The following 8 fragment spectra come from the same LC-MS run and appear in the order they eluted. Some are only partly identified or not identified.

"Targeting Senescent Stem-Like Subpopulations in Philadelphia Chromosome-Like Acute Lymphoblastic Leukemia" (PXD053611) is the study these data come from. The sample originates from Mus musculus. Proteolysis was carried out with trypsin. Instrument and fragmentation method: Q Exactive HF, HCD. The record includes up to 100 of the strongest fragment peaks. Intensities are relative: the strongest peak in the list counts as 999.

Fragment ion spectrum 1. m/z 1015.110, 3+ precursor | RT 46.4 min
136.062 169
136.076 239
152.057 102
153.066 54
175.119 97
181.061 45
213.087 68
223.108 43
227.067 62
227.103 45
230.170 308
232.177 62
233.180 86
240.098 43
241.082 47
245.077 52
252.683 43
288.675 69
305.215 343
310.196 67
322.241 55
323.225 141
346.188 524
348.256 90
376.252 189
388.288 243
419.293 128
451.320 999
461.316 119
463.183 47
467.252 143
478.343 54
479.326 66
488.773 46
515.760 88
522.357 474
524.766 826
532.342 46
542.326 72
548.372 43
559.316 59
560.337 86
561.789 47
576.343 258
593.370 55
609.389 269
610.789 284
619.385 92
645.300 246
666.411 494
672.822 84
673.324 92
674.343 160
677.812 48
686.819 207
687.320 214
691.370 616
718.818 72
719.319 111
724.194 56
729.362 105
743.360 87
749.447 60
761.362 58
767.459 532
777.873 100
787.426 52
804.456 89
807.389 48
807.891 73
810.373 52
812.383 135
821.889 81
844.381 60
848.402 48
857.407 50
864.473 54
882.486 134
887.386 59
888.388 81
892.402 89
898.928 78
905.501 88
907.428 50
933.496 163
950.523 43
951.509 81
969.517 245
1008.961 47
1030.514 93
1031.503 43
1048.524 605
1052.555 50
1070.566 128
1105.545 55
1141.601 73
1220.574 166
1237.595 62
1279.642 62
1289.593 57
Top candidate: (tmtpro)-RDDIEDGDS(ph)M(ox)IS(ph)SATSDTGSAK(tmtpro) selected as M+1 - weak, 50%; or (tmtpro)-RDDIEDGDS(ph)M(ox)ISS(ph)ATSDTGSAK(tmtpro) selected as M+1 - weak, 45%
The site of the modification is ambiguous.
Fragment ions (first sequence): {"451.320": "y1", "524.766": "b6²⁺", "691.370": "b3", "1048.524": "b6", "767.459": "y5", "346.188": "b3²⁺", "666.411": "y4", "522.357": "y2", "305.215": "tag ion", "610.789": "b8²⁺", "609.389": "y3", "576.343": "b2", "645.300": "b9-H3PO4²⁺", "969.517": "y7", "1220.574": "b8", "933.496": "b5", "674.343": "b3-NH3", "467.252": "b5²⁺", "882.486": "y6", "1070.566": "y8", "461.316": "b1", "719.319": "b10-H3PO4²⁺ iso1", "1030.514": "b6-H2O", "804.456": "b4", "515.760": "b6-H2O²⁺", "905.501": "a5", "951.509": "y7-H2O", "1141.601": "y9", "718.818": "b10-H3PO4²⁺", "288.675": "b2²⁺", "227.067": "internal ED-H2O", "749.447": "y5-H2O", "559.316": "b2-NH3", "1289.593": "b9-H3PO4", "1105.545": "b7", "864.473": "y6-H2O", "245.077": "internal ED", "787.426": "b4-NH3", "1052.555": "y8-H2O", "1031.503": "b6-NH3"}

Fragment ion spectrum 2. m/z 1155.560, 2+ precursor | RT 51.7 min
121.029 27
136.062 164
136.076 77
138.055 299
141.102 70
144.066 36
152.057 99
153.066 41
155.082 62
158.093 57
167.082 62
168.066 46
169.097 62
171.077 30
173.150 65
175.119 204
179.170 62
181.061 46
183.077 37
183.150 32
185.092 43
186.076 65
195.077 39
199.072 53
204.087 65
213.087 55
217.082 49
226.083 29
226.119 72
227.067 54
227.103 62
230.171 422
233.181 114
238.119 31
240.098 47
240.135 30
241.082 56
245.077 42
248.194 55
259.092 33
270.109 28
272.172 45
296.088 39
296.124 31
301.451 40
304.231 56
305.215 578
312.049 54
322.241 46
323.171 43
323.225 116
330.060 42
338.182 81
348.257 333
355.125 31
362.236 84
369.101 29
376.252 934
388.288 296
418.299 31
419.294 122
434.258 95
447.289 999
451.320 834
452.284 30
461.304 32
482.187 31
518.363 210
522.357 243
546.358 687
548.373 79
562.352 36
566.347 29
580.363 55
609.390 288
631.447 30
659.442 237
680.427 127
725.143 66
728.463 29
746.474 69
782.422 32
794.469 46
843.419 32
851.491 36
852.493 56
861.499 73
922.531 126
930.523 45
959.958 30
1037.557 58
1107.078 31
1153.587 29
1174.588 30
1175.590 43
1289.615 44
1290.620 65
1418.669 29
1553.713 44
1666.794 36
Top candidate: (tmtpro)-AAVLSDS(ph)EDDAGNASAK(tmtpro) selected as M+1 - very strong, 99%
Fragment ions: {"447.289": "b2", "376.252": "b1", "451.320": "y1", "546.358": "b3", "305.215": "tag ion", "348.257": "a1", "609.390": "y3", "522.357": "y2", "659.442": "b4", "518.363": "a3", "680.427": "y4", "922.531": "y7", "419.294": "a2", "861.499": "b6", "746.474": "b5", "1290.620": "b10-H3PO4 iso1", "1037.557": "y8", "852.493": "y6 iso1", "227.067": "internal ED-H2O", "217.082": "internal ED-CO", "794.469": "y5", "930.523": "b7-H3PO4", "1289.615": "b10-H3PO4", "1175.590": "b9-H3PO4 iso1", "245.077": "internal ED", "851.491": "y6", "631.447": "a4", "1174.588": "b9-H3PO4", "728.463": "b5-H2O"}

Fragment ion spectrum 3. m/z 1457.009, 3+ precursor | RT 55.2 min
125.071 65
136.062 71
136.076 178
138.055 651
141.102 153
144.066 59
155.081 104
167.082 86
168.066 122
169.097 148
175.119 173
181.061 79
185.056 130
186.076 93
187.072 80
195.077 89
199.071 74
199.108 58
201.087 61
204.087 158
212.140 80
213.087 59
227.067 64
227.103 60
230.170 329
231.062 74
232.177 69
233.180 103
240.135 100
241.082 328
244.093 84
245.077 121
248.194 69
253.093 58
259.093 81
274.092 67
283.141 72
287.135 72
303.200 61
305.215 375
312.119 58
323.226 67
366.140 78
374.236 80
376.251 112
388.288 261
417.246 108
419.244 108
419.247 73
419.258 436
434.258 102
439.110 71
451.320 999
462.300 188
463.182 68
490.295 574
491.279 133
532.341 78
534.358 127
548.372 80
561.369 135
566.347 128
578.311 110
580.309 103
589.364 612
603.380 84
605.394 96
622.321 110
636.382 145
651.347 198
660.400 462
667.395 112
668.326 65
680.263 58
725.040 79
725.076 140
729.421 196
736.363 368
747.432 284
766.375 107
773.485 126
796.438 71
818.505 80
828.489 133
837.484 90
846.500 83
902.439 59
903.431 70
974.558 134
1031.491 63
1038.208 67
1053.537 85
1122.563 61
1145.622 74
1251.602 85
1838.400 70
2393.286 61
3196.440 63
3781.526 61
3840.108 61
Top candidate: (tmtpro)-NAVASVQNGPGGGTSSSSIGNASK(tmtpro)S(ph)DES(ph)GAEETDK(tmtpro) selected as M+1 - very weak, 15%; or (tmtpro)-NAVASVQNGPGGGTSSSSIGNAS(ph)K(tmtpro)SDES(ph)GAEETDK(tmtpro) selected as M+1 - very weak, 10%; or (tmtpro)-NAVASVQNGPGGGTS(ph)SSSIGNASK(tmtpro)SDES(ph)GAEETDK(tmtpro) selected as M+1 - very weak, 10%; or (tmtpro)-NAVASVQNGPGGGTSSSS(ph)IGNASK(tmtpro)SDES(ph)GAEETDK(tmtpro) selected as M+1 - very weak, 10%
The site of the modification is ambiguous.
Fragment ions (first sequence): {"451.320": "y1", "589.364": "b3", "490.295": "b2", "660.400": "b4", "419.258": "b1", "305.215": "tag ion", "747.432": "b5", "729.421": "b5-H2O", "462.300": "a2", "561.369": "a3", "974.558": "b7", "828.489": "b6-H2O", "566.347": "y2", "667.395": "y3", "1053.537": "y7", "1251.602": "y9-H3PO4", "846.500": "b6", "818.505": "a6", "1145.622": "b9", "796.438": "y4", "1122.563": "y8-H3PO4"}

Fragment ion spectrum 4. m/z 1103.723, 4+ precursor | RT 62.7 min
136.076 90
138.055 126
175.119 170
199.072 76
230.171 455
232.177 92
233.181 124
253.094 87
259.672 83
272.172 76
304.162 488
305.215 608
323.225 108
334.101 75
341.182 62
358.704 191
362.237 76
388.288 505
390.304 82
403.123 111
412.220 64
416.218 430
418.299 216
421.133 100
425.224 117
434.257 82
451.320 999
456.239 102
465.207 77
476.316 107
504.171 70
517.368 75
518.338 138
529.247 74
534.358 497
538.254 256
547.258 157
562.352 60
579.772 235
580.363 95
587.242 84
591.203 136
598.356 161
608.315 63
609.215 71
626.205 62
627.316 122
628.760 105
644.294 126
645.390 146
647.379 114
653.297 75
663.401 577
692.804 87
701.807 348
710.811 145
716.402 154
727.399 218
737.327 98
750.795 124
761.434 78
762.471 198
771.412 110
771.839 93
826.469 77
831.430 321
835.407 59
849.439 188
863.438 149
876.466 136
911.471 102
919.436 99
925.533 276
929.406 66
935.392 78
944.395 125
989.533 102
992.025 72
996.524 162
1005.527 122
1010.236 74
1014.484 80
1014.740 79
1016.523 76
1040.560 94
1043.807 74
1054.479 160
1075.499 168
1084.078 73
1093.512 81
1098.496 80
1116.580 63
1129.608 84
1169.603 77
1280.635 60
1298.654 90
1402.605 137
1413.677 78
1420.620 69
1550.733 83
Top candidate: (tmtpro)-GRES(ph)DEDTEDAS(ph)ET(ph)DLAK(tmtpro)HDEEDYVEM(ox)K(tmtpro) - weak, 60%; or (tmtpro)-GRES(ph)DEDT(ph)EDAS(ph)ETDLAK(tmtpro)HDEEDYVEM(ox)K(tmtpro) - very weak, 10%; or (tmtpro)-GRES(ph)DEDT(ph)EDASET(ph)DLAK(tmtpro)HDEEDYVEM(ox)K(tmtpro) - very weak, 5%; or (tmtpro)-GRES(ph)DEDTEDAS(ph)ETDLAK(tmtpro)HDEEDY(ph)VEM(ox)K(tmtpro) - very weak, 5%
The site of the modification is ambiguous.
Fragment ions (first sequence): {"451.320": "y1", "305.215": "tag ion", "663.401": "y3-CH4SO", "534.358": "y2-CH4SO", "416.218": "b5-H3PO4²⁺", "831.430": "b5-H3PO4", "925.533": "y5-CH4SO", "538.254": "b7-H3PO4²⁺", "727.399": "y3", "762.471": "y4-CH4SO", "358.704": "b4-H3PO4²⁺", "1075.499": "b7-H3PO4", "598.356": "y2", "716.402": "b4-H3PO4", "710.811": "b10-H3PO4²⁺", "518.338": "b2", "750.795": "b10-H2O²⁺", "647.379": "b3", "628.760": "b8-H2O²⁺", "989.533": "y5", "1040.560": "y6-CH4SO", "136.076": "imm. Y", "1298.654": "y8-CH4SO", "587.242": "b7²⁺", "1550.733": "y10-CH4SO", "259.672": "b2²⁺", "1413.677": "y9-CH4SO", "1169.603": "y7-CH4SO", "826.469": "y4", "465.207": "b5²⁺", "362.237": "b1", "653.297": "b9-H3PO4²⁺", "1420.620": "b10-H3PO4", "929.406": "b5"}

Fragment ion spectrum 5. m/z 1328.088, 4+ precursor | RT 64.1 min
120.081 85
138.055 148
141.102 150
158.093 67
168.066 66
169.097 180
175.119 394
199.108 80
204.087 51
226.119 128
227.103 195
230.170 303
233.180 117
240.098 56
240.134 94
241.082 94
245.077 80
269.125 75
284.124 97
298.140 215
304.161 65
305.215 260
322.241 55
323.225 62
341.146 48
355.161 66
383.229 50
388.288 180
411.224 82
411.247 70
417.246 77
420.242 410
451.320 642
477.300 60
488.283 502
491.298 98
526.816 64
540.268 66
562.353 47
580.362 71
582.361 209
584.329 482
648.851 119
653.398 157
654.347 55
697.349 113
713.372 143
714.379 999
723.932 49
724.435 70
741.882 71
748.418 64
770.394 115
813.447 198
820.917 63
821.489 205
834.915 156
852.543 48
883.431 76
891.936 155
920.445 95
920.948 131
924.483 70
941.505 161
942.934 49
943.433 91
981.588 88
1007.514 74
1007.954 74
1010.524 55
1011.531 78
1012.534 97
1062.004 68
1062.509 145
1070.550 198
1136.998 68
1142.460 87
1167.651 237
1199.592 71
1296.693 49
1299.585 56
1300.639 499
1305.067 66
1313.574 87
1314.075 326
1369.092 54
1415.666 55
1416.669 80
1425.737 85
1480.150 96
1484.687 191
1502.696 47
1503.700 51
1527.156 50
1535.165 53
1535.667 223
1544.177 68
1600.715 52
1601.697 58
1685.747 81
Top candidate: (tmtpro)-DK(tmtpro)DEAEPDS(ph)EEDQPSHEASVVSETMPGSEEDHEEDSNTK(tmtpro) selected as M+1 - very weak, 15%; or (tmtpro)-DK(tmtpro)DEAEPDSEEDQPS(ph)HEASVVSETMPGSEEDHEEDSNTK(tmtpro) selected as M+1 - very weak, 15%; or (tmtpro)-DK(tmtpro)DEAEPDSEEDQPSHEASVVSETMPGSEEDHEEDS(ph)NTK(tmtpro) selected as M+1 - very weak, 10%; or (tmtpro)-DK(tmtpro)DEAEPDSEEDQPSHEASVVSETMPGSEEDHEEDSNT(ph)K(tmtpro) selected as M+1 - very weak, 10%
The site of the modification is ambiguous.
Fragment ions (first sequence): {"451.320": "y1", "584.329": "b5²⁺", "420.242": "b1", "1314.075": "b17²⁺", "305.215": "tag ion", "1167.651": "b5", "648.851": "b6²⁺", "1305.067": "b17-H2O²⁺", "1296.693": "b6", "852.543": "b2"}

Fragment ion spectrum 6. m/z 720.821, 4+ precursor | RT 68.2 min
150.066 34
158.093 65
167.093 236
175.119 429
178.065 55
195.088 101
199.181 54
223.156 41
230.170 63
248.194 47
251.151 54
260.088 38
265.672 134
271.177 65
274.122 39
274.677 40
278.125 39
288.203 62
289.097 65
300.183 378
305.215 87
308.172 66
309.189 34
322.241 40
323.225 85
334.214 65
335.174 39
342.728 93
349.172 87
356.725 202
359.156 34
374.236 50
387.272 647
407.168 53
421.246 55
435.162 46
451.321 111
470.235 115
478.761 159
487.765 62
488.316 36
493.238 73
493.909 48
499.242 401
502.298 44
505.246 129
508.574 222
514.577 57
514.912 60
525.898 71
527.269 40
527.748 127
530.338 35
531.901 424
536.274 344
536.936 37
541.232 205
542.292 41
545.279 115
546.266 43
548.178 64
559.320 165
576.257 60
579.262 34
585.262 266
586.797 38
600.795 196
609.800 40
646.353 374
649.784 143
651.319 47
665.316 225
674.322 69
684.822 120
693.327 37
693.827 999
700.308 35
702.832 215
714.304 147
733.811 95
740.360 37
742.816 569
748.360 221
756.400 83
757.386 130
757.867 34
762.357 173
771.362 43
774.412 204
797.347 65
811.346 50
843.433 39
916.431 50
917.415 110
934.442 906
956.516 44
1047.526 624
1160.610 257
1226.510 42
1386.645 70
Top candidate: (tmtpro)-S(ph)RS(ph)IEDDEEGHLIC(cam)QSGDVLR selected as M+1 - very strong, 99%
Fragment ions: {"934.442": "y8", "387.272": "y3", "1047.526": "y9", "742.816": "b10-H3PO4²⁺", "175.119": "y1", "646.353": "y6", "585.262": "b7-H3PO4²⁺", "1160.610": "y10", "167.093": "internal GH-CO", "774.412": "y7", "559.320": "y5", "714.304": "b9-H3PO4²⁺", "649.784": "b8-H3PO4²⁺", "265.672": "b2-H3PO4²⁺", "757.386": "y7-NH3", "527.748": "b6-H3PO4²⁺", "470.235": "b5-H3PO4²⁺", "917.415": "y8-NH3", "195.088": "internal GH", "349.172": "b3-H3PO4²⁺", "305.215": "tag ion", "756.400": "y7-H2O", "308.172": "internal GHL", "289.097": "internal C(cam)Q", "271.177": "y2-NH3", "158.093": "y1-NH3", "288.203": "y2", "251.151": "internal HL", "916.431": "y8-H2O", "811.346": "b11-H3PO4²⁺", "502.298": "y4", "223.156": "internal HL-CO", "542.292": "y5-NH3", "274.122": "internal IC(cam)", "260.088": "internal SGD", "530.338": "b2-H3PO4", "359.156": "internal SGDV"}

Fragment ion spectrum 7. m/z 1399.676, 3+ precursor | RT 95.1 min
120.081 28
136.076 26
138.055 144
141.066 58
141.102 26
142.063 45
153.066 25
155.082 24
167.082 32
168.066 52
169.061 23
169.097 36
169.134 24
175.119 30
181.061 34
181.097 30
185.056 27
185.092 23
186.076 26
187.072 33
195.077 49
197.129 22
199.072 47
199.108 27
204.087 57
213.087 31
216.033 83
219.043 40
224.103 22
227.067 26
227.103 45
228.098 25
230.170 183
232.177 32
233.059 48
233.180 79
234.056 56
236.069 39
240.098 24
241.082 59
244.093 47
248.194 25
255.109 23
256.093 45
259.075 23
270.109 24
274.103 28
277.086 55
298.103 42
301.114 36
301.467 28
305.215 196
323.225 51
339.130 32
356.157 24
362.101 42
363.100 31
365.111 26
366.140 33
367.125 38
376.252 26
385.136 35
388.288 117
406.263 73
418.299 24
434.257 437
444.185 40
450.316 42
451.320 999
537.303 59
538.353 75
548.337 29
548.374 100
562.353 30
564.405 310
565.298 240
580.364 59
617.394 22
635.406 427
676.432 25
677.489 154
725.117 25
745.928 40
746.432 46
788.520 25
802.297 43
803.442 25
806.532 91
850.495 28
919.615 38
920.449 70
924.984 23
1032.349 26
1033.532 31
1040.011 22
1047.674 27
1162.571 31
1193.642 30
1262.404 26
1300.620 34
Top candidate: (tmtpro)-EMPGSNIESS(ph)PEVEERPAVLS(ph)ALDQSQSQPSK(tmtpro) selected as M+2 - very weak, 35%; or (tmtpro)-EMPGSNIES(ph)S(ph)PEVEERPAVLSALDQSQSQPSK(tmtpro) selected as M+2 - very weak, 30%; or (tmtpro)-EMPGSNIES(ph)SPEVEERPAVLS(ph)ALDQSQSQPSK(tmtpro) selected as M+2 - very weak, 15%; or (tmtpro)-EMPGSNIESS(ph)PEVEERPAVLSALDQS(ph)QSQPSK(tmtpro) selected as M+2 - very weak, 5%
The site of the modification is ambiguous.
Fragment ions (first sequence): {"451.320": "y1", "434.257": "b1", "635.406": "y3", "565.298": "b2", "305.215": "tag ion", "538.353": "y2", "406.263": "a1", "920.449": "b6", "537.303": "a2", "746.432": "y4-NH3", "1033.532": "b7", "1162.571": "b8", "1193.642": "y8", "850.495": "y5", "356.157": "internal PGSN", "617.394": "y3-H2O"}

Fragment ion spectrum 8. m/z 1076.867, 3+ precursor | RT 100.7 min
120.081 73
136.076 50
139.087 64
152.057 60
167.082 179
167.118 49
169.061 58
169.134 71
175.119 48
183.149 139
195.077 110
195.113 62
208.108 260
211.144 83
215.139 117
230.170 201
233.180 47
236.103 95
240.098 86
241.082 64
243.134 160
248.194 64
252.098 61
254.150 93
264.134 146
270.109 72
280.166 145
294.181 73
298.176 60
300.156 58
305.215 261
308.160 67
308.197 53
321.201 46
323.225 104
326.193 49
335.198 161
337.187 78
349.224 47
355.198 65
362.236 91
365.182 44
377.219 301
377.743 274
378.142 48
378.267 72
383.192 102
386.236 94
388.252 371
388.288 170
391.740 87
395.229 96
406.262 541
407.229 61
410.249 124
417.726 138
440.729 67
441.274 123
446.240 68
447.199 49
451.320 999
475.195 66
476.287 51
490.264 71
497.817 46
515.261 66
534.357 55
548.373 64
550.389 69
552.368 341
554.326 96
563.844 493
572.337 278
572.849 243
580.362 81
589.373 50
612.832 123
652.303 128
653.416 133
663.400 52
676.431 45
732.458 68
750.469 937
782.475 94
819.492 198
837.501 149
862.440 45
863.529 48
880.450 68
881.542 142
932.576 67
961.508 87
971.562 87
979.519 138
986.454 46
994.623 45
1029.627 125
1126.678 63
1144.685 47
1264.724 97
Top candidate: (tmtpro)-TPS(ph)PLALEDTVELSS(ph)PPLS(ph)PTTK(tmtpro) - weak, 45%; or (tmtpro)-TPS(ph)PLALEDTVELS(ph)SPPLS(ph)PTTK(tmtpro) - very weak, 15%; or (tmtpro)-TPS(ph)PLALEDT(ph)VELSSPPLS(ph)PTTK(tmtpro) - very weak, 15%; or (tmtpro)-T(ph)PSPLALEDTVELSS(ph)PPLS(ph)PTTK(tmtpro) - very weak, 5%
The site of the modification is ambiguous.
Fragment ions (first sequence): {"451.320": "y1", "750.469": "y4", "406.262": "b1", "563.844": "y8-H3PO4²⁺", "552.368": "y2", "572.337": "b3-H3PO4", "305.215": "tag ion", "819.492": "y5-H3PO4", "653.416": "y3", "652.303": "b3-H2O", "1029.627": "y7-H3PO4", "410.249": "y5-H3PO4²⁺", "612.832": "y8²⁺", "782.475": "b5-H3PO4", "378.267": "a1", "732.458": "y4-H2O", "880.450": "b5", "932.576": "y6-H3PO4", "475.195": "internal PS(ph)PL", "1126.678": "y8-H3PO4", "300.156": "internal PTT", "534.357": "y2-H2O", "308.197": "internal PPL", "378.142": "internal S(ph)PL", "862.440": "b5-H2O"}